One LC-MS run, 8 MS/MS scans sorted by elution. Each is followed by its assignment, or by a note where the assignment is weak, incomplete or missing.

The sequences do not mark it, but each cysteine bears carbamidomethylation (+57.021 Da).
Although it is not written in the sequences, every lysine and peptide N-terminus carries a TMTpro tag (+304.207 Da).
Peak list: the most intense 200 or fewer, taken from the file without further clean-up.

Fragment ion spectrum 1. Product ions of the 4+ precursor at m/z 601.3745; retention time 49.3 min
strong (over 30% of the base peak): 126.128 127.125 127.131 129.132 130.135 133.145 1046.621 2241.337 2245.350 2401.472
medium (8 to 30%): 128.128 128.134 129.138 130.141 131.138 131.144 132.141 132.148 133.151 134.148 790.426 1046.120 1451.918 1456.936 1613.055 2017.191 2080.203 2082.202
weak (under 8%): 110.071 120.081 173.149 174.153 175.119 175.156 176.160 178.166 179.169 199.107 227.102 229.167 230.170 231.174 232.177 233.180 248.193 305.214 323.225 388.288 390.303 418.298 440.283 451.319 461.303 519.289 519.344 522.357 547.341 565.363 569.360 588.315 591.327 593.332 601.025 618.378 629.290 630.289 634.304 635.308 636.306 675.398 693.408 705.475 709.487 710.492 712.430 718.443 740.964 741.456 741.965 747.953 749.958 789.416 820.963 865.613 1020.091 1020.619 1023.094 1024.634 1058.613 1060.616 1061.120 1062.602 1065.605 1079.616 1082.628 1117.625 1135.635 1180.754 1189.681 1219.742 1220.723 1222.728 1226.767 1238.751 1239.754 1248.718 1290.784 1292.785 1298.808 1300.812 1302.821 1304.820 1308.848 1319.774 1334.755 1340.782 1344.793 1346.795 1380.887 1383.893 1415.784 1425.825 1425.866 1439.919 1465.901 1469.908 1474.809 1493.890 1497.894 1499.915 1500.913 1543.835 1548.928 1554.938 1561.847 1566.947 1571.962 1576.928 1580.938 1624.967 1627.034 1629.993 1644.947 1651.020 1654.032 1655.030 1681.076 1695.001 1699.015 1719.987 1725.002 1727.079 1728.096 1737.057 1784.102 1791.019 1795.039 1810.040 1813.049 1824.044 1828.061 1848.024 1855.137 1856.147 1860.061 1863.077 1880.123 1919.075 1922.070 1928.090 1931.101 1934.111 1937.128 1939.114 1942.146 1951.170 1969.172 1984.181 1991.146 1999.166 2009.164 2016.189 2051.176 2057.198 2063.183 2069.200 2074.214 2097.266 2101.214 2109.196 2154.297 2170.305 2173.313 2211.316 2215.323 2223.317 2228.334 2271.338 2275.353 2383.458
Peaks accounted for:
- y1, 451.319
- y2, 522.357
- y5, 1180.754
- y6, 1613.055
- b1, 418.298
- b2, 547.341
- b3, 618.378
- b4, 675.398
- b5, 790.426
- b6, 1222.728
- b7, 1655.030
- a1, 390.303
- a2, 519.344
- a7, 1627.034
- intact tag, 305.214
- reporter ion, 126.128
- reporter ion, 127.125
- reporter ion, 127.131
- reporter ion, 128.128
- reporter ion, 128.134
- reporter ion, 129.132
- reporter ion, 129.138
- reporter ion, 130.135
- reporter ion, 130.141
- reporter ion, 131.138
- reporter ion, 131.144
- reporter ion, 132.141
- reporter ion, 132.148
- reporter ion, 133.145
- reporter ion, 133.151
- reporter ion, 134.148
First choice: LEAGDKKPEAK (0.90)
Monoisotopic mass: 2401.4687 Da
Bond coverage: 9 of 10
Protein match: NADH dehydrogenase [ubiquinone] iron-sulfur protein 3, mitochondrial (Ndufs3, D3ZG43)
Protein's organism: Rattus norvegicus
Residues the ladder does not order: P8-E9

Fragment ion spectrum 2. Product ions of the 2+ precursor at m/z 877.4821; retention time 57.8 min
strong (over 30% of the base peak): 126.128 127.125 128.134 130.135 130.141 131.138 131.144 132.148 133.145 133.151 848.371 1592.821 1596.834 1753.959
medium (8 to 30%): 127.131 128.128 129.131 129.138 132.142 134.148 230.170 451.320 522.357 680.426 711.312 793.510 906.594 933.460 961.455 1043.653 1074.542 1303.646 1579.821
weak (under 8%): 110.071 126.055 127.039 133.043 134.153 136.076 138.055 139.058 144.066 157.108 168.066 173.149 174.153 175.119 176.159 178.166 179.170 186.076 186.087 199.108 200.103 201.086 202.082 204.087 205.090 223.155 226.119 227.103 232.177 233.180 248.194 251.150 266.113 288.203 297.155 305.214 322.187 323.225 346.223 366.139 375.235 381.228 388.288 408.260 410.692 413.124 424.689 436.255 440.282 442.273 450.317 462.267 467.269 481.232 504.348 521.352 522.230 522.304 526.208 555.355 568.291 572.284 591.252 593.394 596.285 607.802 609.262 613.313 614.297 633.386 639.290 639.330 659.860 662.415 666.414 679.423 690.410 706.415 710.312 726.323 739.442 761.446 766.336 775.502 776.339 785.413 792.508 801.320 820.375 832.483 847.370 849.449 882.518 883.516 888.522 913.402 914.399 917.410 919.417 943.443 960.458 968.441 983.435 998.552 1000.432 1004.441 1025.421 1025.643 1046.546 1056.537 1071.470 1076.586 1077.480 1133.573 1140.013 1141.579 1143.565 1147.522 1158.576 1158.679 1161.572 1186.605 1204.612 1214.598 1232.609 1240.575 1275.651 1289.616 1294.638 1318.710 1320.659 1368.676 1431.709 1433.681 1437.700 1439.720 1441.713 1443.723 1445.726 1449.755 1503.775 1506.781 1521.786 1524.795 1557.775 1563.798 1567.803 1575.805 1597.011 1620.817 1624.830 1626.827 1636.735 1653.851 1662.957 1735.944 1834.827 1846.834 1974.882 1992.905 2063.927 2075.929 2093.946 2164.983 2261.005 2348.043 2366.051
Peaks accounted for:
- y1, 451.320
- y2, 522.357
- y3, 593.394
- y4, 680.426
- y5, 793.510
- y6, 906.594
- y7, 1043.653
- y8, 1158.679
- y9, 1318.710
- y9^2, 659.860
- b1, 436.255
- b2, 596.285
- b3, 711.312
- b4, 848.371
- b5, 961.455
- b5^2, 481.232
- b6, 1074.542
- b7, 1161.572
- b8, 1232.609
- b9, 1303.646
- y2-H2O, 504.348
- y4-H2O, 662.415
- y5-H2O, 775.502
- y7-H2O, 1025.643
- b5-H2O, 943.443
- b6-H2O, 1056.537
- b7-H2O, 1143.565
- b7-H2O^2, 572.284
- b8-H2O, 1214.598
- b8-H2O^2, 607.802
- a1, 408.260
- a2, 568.291
- a4, 820.375
- a5, 933.460
- a6, 1046.546
- a7, 1133.573
- a8, 1204.612
- a9, 1275.651
- parent, 1753.959
- internal HL-CO, 223.155
- internal HL, 251.150
- internal CDH, 413.124
- internal CDHL, 526.208
- Imm-H, 110.071
- Imm-C(cam), 133.043
- intact tag, 305.214
- reporter ion, 126.128
- reporter ion, 127.125
- reporter ion, 127.131
- reporter ion, 128.128
- reporter ion, 128.134
- reporter ion, 129.131
- reporter ion, 129.138
- reporter ion, 130.135
- reporter ion, 130.141
- reporter ion, 131.138
- reporter ion, 131.144
- reporter ion, 132.142
- reporter ion, 132.148
- reporter ion, 133.145
- reporter ion, 133.151
- reporter ion, 134.148
- reporter ion, 134.153
First choice: MCDHLISAAK (0.99)
Monoisotopic mass: 1752.9512 Da
Bond coverage: 9 of 9
Protein match: Neurobeachin (Nbea, A0A8I6AP41)
Protein's organism: Rattus norvegicus
Residues the ladder does not order: none

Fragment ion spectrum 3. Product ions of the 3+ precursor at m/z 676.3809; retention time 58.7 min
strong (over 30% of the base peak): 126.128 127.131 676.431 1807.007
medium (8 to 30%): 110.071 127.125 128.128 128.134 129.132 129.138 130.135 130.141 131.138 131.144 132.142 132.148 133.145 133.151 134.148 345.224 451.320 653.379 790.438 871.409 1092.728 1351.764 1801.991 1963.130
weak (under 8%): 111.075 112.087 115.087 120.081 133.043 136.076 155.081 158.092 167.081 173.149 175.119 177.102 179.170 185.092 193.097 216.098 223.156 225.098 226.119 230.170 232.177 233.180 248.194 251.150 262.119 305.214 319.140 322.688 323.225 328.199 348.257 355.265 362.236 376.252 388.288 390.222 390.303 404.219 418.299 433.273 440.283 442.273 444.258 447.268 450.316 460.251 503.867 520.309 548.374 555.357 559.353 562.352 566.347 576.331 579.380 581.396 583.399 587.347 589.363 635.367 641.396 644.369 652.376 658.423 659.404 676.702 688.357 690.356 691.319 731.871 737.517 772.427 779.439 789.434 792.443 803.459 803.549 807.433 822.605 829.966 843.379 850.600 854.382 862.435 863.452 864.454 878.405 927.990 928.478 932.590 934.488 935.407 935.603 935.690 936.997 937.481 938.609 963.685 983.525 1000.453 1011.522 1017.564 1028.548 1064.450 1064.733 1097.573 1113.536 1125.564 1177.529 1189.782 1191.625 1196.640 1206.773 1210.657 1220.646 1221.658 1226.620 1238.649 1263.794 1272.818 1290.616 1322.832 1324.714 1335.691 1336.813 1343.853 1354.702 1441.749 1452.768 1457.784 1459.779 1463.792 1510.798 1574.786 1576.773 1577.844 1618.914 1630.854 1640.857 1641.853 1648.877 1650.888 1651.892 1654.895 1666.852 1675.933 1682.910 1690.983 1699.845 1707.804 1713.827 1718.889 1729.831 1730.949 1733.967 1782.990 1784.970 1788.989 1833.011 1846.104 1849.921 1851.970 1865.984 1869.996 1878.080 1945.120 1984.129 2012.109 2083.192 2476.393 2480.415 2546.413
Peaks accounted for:
- y1, 175.119
- y3, 345.224
- y4, 460.251
- y6, 691.319
- y8, 935.407
- y9, 1064.450
- y10, 1177.529
- y11, 1290.616
- b1, 737.517
- b2, 850.600
- b3, 963.685
- b4, 1092.728
- b5, 1189.782
- b6, 1336.813
- b9, 1682.910
- y1-NH3, 158.092
- y3-NH3, 328.199
- y8-CH4SO, 871.409
- y9-CH4SO, 1000.453
- y10-CH4SO, 1113.536
- y11-CH4SO, 1226.620
- b6-CH4SO, 1272.818
- b7-CH4SO, 1343.853
- b9-CH4SO, 1618.914
- b10-CH4SO, 1675.933
- a2, 822.605
- a3, 935.690
- a4, 1064.733
- Imm-R-NH3, 112.087
- Imm-C(cam), 133.043
- intact tag, 305.214
- reporter ion, 126.128
- reporter ion, 127.125
- reporter ion, 127.131
- reporter ion, 128.128
- reporter ion, 128.134
- reporter ion, 129.132
- reporter ion, 129.138
- reporter ion, 130.135
- reporter ion, 130.141
- reporter ion, 131.138
- reporter ion, 131.144
- reporter ion, 132.142
- reporter ion, 132.148
- reporter ion, 133.145
- reporter ion, 133.151
- reporter ion, 134.148
First choice: KIIEPM(+15.99)ACDGLR (0.90)
Monoisotopic mass: 2026.1200 Da
Bond coverage: 9 of 11
Protein match: Plasma membrane calcium-transporting ATPase 3 (Atp2b3, Q64568)
Protein's organism: Rattus norvegicus
Residues the ladder does not order: A7-C8, G10-L11

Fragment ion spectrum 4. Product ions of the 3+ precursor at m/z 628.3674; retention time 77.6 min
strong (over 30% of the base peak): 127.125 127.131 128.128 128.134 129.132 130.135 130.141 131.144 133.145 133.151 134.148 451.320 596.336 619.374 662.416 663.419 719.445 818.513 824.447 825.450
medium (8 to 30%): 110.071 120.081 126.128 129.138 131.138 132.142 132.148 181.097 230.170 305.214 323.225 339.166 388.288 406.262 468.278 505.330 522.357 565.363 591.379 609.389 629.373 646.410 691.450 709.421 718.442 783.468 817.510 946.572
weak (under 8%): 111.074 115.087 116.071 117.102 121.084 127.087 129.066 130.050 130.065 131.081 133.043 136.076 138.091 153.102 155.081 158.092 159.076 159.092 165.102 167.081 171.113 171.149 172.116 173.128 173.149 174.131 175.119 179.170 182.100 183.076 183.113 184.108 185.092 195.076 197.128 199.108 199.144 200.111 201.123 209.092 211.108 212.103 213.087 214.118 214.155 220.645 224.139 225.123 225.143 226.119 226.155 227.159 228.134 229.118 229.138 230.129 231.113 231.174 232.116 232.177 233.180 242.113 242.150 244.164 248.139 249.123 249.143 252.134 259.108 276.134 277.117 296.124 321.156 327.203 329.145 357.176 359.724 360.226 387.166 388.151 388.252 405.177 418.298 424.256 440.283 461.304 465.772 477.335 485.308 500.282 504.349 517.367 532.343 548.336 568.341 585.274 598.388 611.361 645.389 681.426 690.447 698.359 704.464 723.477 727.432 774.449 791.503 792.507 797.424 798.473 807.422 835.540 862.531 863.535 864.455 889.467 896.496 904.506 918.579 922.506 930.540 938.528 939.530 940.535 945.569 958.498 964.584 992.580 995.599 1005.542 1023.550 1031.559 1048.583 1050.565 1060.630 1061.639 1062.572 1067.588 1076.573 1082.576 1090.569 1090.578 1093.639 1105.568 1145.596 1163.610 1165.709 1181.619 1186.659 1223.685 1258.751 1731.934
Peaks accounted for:
- y1, 451.320
- y2, 565.363
- y3, 662.416
- y5, 938.528
- b1, 406.262
- b2, 505.330
- b3, 619.374
- b4, 718.442
- b5, 817.510
- b6, 945.569
- y2-NH3, 548.336
- y3-NH3, 645.389
- y6-H2O, 1048.583
- a2, 477.335
- a3, 591.379
- a4, 690.447
- internal VVQ, 327.203
- internal QFE-H2O, 387.166
- internal QFE, 405.177
- Imm-F, 120.081
- intact tag, 305.214
- reporter ion, 126.128
- reporter ion, 127.125
- reporter ion, 127.131
- reporter ion, 128.128
- reporter ion, 128.134
- reporter ion, 129.132
- reporter ion, 129.138
- reporter ion, 130.135
- reporter ion, 130.141
- reporter ion, 131.138
- reporter ion, 131.144
- reporter ion, 132.142
- reporter ion, 132.148
- reporter ion, 133.145
- reporter ion, 133.151
- reporter ion, 134.148
- Imm-F iso1, 121.084
First choice: TVNVVQFEPNK (0.99)
Monoisotopic mass: 1882.0809 Da
Bond coverage: 9 of 10
Protein match: Glycine--tRNA ligase (Gars1, Q5I0G4)
Protein's organism: Rattus norvegicus
Residues the ladder does not order: F7-E8

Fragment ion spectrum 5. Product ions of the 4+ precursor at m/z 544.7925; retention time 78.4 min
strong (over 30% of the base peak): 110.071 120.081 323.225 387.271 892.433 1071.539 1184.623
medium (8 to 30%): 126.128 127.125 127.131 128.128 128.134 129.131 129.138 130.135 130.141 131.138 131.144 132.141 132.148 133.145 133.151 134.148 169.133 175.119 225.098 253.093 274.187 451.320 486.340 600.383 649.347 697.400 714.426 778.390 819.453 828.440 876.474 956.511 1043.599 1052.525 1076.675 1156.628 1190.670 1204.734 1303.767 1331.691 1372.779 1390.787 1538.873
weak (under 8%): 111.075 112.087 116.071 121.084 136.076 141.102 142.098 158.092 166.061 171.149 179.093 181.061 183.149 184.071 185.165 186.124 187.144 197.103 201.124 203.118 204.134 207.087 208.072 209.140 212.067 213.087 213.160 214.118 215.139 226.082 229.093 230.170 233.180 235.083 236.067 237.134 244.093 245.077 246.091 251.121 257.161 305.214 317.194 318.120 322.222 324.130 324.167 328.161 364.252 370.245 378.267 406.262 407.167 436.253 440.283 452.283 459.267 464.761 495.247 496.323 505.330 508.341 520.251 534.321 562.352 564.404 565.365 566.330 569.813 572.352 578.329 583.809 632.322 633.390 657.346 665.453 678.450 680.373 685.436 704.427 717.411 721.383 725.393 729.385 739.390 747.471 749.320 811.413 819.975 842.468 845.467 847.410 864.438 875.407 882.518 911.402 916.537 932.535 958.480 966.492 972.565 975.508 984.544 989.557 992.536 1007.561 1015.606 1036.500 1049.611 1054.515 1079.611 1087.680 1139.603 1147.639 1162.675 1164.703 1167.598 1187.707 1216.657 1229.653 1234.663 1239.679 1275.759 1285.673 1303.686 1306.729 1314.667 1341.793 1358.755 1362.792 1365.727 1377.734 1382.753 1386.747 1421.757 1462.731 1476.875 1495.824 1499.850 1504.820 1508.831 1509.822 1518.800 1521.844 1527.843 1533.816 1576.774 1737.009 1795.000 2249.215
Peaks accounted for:
- y1, 175.119
- y2, 274.187
- y3, 387.271
- y4, 486.340
- y5, 600.383
- y6, 714.426
- y7, 845.467
- y8, 992.536
- b4, 729.385
- b5, 842.468
- b6, 956.511
- b7, 1071.539
- b8, 1184.623
- b9, 1331.691
- b10, 1462.731
- b11, 1576.774
- y1-NH3, 158.092
- y2-NH3, 257.161
- y3-NH3, 370.245
- y6-NH3, 697.400
- y7-NH3, 828.440
- y8-NH3, 975.508
- b7-NH3, 1054.515
- b8-NH3, 1167.598
- b8-H2O^2, 583.809
- b9-NH3, 1314.667
- b9-H2O^2, 657.346
- a8, 1156.628
- internal VI-CO, 185.165
- internal NV-CO, 186.124
- internal TL-CO, 187.144
- internal VI, 213.160
- internal NV, 214.118
- internal TL, 215.139
- internal NN, 229.093
- internal MN, 246.091
- internal NNV, 328.161
- Imm-H, 110.071
- Imm-R-NH3, 112.087
- Imm-F, 120.081
- intact tag, 305.214
- reporter ion, 126.128
- reporter ion, 127.125
- reporter ion, 127.131
- reporter ion, 128.128
- reporter ion, 128.134
- reporter ion, 129.131
- reporter ion, 129.138
- reporter ion, 130.135
- reporter ion, 130.141
- reporter ion, 131.138
- reporter ion, 131.144
- reporter ion, 132.141
- reporter ion, 132.148
- reporter ion, 133.145
- reporter ion, 133.151
- reporter ion, 134.148
- Imm-H iso1, 111.075
- Imm-F iso1, 121.084
First choice: DHATLNDIFMNNVIVR (0.99)
Monoisotopic mass: 2175.1431 Da
Bond coverage: 12 of 15
Protein match: SLIT-ROBO Rho GTPase activating protein 3 (Srgap3, A0A8I6GHT9)
Protein's organism: Rattus norvegicus
Residues the ladder does not order: D1-T4

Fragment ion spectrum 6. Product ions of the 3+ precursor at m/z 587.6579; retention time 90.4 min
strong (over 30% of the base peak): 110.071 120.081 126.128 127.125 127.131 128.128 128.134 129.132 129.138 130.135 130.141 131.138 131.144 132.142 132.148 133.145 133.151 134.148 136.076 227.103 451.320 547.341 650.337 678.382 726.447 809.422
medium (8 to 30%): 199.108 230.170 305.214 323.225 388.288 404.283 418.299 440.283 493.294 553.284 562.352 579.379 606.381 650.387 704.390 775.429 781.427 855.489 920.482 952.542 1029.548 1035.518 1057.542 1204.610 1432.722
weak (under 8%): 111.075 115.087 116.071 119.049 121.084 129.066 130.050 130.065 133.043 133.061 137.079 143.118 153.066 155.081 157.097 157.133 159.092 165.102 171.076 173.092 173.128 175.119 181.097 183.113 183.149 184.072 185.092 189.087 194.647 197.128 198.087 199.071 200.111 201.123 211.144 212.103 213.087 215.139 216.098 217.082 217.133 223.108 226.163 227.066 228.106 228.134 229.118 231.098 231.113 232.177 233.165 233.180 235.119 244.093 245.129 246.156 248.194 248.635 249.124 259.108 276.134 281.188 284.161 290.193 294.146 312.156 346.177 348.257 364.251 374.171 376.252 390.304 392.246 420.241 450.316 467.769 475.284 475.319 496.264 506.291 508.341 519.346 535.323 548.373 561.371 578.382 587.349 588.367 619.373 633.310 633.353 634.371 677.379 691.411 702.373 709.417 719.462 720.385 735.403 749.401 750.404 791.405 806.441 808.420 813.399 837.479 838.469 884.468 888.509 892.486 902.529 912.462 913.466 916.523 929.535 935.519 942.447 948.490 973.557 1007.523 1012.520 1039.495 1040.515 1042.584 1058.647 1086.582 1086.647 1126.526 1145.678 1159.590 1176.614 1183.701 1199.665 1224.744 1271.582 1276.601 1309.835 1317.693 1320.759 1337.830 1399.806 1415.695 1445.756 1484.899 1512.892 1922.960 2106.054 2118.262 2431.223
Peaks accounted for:
- y1, 451.320
- y1^2, 226.163
- y2, 579.379
- y2^2, 290.193
- y3, 726.447
- y4, 855.489
- y5, 952.542
- b1, 418.299
- b2, 547.341
- b3, 678.382
- b4, 809.422
- b6, 1035.518
- y2-H2O, 561.371
- y2-NH3, 562.352
- y3-NH3, 709.417
- y4-H2O, 837.479
- y4-NH3, 838.469
- y5-NH3, 935.519
- y5-H2O^2, 467.769
- b4-H2O, 791.405
- a1, 390.304
- a2, 519.346
- a3, 650.387
- a4, 781.427
- a6, 1007.523
- internal PE-CO, 199.108
- internal PE, 227.103
- internal FQ, 276.134
- internal PEF, 374.171
- Imm-F, 120.081
- intact tag, 305.214
- reporter ion, 126.128
- reporter ion, 127.125
- reporter ion, 127.131
- reporter ion, 128.128
- reporter ion, 128.134
- reporter ion, 129.132
- reporter ion, 129.138
- reporter ion, 130.135
- reporter ion, 130.141
- reporter ion, 131.138
- reporter ion, 131.144
- reporter ion, 132.142
- reporter ion, 132.148
- reporter ion, 133.145
- reporter ion, 133.151
- reporter ion, 134.148
- Imm-F iso1, 121.084
- internal PE-CO iso1, 200.111
- internal PE iso1, 228.106
First choice: LEMMPEFQK (0.50); or IEMMPEFQK (0.50)

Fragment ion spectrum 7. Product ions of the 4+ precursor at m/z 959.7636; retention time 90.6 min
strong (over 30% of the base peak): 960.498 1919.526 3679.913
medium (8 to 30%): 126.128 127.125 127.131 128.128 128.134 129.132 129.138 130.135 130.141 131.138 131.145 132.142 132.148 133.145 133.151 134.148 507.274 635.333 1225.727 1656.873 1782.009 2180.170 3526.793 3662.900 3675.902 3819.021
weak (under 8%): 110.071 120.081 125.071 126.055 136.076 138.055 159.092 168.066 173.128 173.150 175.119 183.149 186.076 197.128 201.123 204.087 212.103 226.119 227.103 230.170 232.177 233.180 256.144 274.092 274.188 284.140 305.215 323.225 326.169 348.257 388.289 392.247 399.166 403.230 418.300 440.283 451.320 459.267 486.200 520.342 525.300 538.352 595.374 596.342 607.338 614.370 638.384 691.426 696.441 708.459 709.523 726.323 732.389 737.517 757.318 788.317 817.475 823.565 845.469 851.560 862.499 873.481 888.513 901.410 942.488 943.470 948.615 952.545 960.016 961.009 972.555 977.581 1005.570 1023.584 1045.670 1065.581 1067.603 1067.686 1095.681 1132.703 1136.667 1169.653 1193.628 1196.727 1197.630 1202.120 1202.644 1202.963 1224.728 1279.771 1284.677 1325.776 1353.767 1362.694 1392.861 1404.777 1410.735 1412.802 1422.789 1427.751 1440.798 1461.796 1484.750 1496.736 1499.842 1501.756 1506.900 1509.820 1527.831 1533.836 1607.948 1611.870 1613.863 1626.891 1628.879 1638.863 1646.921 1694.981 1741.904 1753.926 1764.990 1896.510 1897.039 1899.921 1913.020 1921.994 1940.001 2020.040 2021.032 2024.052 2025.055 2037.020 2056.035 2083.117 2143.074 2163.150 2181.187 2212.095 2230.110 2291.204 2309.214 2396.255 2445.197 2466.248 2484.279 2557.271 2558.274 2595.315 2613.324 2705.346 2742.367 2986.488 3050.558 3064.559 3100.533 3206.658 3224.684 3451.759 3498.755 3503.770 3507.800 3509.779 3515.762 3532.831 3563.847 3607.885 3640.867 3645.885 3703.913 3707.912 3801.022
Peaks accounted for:
- y1, 175.119
- y2, 274.188
- y3, 403.230
- y6, 1045.670
- y7, 1132.703
- y8, 1279.771
- y9, 1392.861
- y10, 1506.900
- y11, 1607.948
- y12, 1694.981
- y13, 1782.009
- y14, 1897.039
- y15, 2083.117
- y16, 2180.170
- y17, 2309.214
- y18, 2396.255
- b1, 737.517
- b2, 851.560
- b3, 948.615
- b4, 1095.681
- b5, 1224.728
- b6, 1353.767
- b7, 1440.798
- b8, 1527.831
- b9, 1656.873
- b10, 1753.926
- b11, 1940.001
- b17, 2557.271
- y5-NH3, 596.342
- y13-NH3, 1764.990
- y16-NH3, 2163.150
- y17-H2O, 2291.204
- y19-NH3, 2466.248
- b7-H2O, 1422.789
- b8-H2O, 1509.820
- b9-H2O, 1638.863
- b11-H2O, 1921.994
- b12-H2O, 2037.020
- b20-NH3, 3206.658
- a1, 709.523
- a2, 823.565
- a4, 1067.686
- a5, 1196.727
- a6, 1325.776
- a7, 1412.802
- a8, 1499.842
- a9, 1628.879
- internal PWD, 399.166
- internal PWDS, 486.200
- Imm-F, 120.081
- Imm-W, 159.092
- intact tag, 305.215
- reporter ion, 126.128
- reporter ion, 127.125
- reporter ion, 127.131
- reporter ion, 128.128
- reporter ion, 128.134
- reporter ion, 129.132
- reporter ion, 129.138
- reporter ion, 130.135
- reporter ion, 130.141
- reporter ion, 131.138
- reporter ion, 131.145
- reporter ion, 132.142
- reporter ion, 132.148
- reporter ion, 133.145
- reporter ion, 133.151
- reporter ion, 134.148
- y16 iso1, 2181.187
- b17 iso1, 2558.274
First choice: KNPFEESSEPWDSSTNLFSKPIEVR (0.99)
Monoisotopic mass: 3835.0250 Da
Bond coverage: 22 of 24
Residues the ladder does not order: K20-I22

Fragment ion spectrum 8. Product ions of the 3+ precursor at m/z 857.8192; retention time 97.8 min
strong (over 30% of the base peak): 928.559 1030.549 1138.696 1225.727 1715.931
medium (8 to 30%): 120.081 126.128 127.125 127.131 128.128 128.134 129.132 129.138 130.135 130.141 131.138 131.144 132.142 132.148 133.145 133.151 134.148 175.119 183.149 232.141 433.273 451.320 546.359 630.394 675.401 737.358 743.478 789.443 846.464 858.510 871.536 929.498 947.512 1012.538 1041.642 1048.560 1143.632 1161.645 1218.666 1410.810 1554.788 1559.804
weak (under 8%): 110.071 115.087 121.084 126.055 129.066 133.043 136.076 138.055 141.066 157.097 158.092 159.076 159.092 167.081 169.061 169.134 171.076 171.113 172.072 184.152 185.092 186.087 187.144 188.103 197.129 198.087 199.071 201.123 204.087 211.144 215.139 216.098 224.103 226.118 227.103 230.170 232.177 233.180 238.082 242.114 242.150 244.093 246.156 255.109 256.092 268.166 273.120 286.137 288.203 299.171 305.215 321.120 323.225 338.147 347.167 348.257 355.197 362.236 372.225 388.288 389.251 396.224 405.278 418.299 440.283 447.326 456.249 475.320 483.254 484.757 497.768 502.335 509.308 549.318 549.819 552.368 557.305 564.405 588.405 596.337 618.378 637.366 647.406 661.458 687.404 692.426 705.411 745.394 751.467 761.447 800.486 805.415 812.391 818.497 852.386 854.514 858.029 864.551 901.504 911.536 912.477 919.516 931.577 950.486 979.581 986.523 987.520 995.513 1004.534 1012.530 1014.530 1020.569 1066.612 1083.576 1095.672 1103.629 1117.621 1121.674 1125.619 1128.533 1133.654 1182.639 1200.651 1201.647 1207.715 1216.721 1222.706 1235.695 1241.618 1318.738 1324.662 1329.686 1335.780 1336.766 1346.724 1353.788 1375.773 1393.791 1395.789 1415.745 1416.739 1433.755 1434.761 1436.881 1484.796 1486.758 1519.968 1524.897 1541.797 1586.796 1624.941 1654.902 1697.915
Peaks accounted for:
- y1, 175.119
- y2, 288.203
- y3, 389.251
- y4, 502.335
- y5, 630.394
- y6, 743.478
- y7, 871.536
- y8, 928.559
- y9, 1041.642
- y10, 1138.696
- y11, 1225.727
- y12, 1353.788
- y13, 1410.810
- y15, 1624.941
- b1, 433.273
- b2, 546.359
- b3, 675.401
- b4, 789.443
- b5, 846.464
- b6, 947.512
- b7, 1048.560
- b8, 1161.645
- b9, 1218.666
- b10, 1346.724
- b11, 1433.755
- y1-NH3, 158.092
- y3-NH3, 372.225
- y7-NH3, 854.514
- y8-NH3, 911.536
- y10-NH3, 1121.674
- y11-H2O, 1207.715
- y12-H2O, 1335.780
- y12-NH3, 1336.766
- y13-NH3, 1393.791
- b6-H2O, 929.498
- b7-H2O, 1030.549
- b8-H2O, 1143.632
- b9-H2O, 1200.651
- b9-NH3, 1201.647
- b10-NH3, 1329.686
- b11-H2O, 1415.745
- a1, 405.278
- a3, 647.406
- a4, 761.447
- a6, 919.516
- a7, 1020.569
- a8, 1133.654
- a10, 1318.738
- internal GT-H2O, 141.066
- internal SP-CO, 157.097
- internal GT, 159.076
- internal SP-H2O, 167.081
- internal LG, 171.113
- internal NG, 172.072
- internal PL-CO, 183.149
- internal SP, 185.092
- internal GQ, 186.087
- internal TL-CO, 187.144
- internal QS-CO, 188.103
- internal TL-H2O, 197.129
- internal QS-H2O, 198.087
- internal PL, 211.144
- internal TL, 215.139
- internal QS, 216.098
- internal QI, 242.150
- internal EN, 244.093
- internal NGT-H2O, 255.109
- internal PLG, 268.166
- internal NGT, 273.120
- internal LGQ, 299.171
- internal SPLG, 355.197
- internal PLGQ, 396.224
- internal PLGQI, 509.308
- internal PLGQIQ, 637.366
- intact tag, 305.215
- reporter ion, 126.128
- reporter ion, 127.125
- reporter ion, 127.131
- reporter ion, 128.128
- reporter ion, 128.134
- reporter ion, 129.132
- reporter ion, 129.138
- reporter ion, 130.135
- reporter ion, 130.141
- reporter ion, 131.138
- reporter ion, 131.144
- reporter ion, 132.142
- reporter ion, 132.148
- reporter ion, 133.145
- reporter ion, 133.151
- reporter ion, 134.148
- internal PL-CO iso1, 184.152
- b11-H2O iso1, 1416.739
- b11 iso1, 1434.761
First choice: QLENGTTLGQSPLGQIQLTIR (0.99)
Monoisotopic mass: 2570.4353 Da
Bond coverage: 20 of 20
Residues the ladder does not order: none

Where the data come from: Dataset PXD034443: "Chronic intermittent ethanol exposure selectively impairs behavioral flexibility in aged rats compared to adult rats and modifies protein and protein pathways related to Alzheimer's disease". The sample was taken from Rattus norvegicus. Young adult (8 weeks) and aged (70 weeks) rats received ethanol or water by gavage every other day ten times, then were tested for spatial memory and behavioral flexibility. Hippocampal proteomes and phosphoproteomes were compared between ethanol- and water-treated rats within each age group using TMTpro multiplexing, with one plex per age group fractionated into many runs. Sample details: material: hippocampus; time: young adult (8 weeks old at start); tmt mix: ethanol gavage and water gavage rats; fraction: 7. Cleaved with trypsin. Acquisition instrument: Q Exactive HF.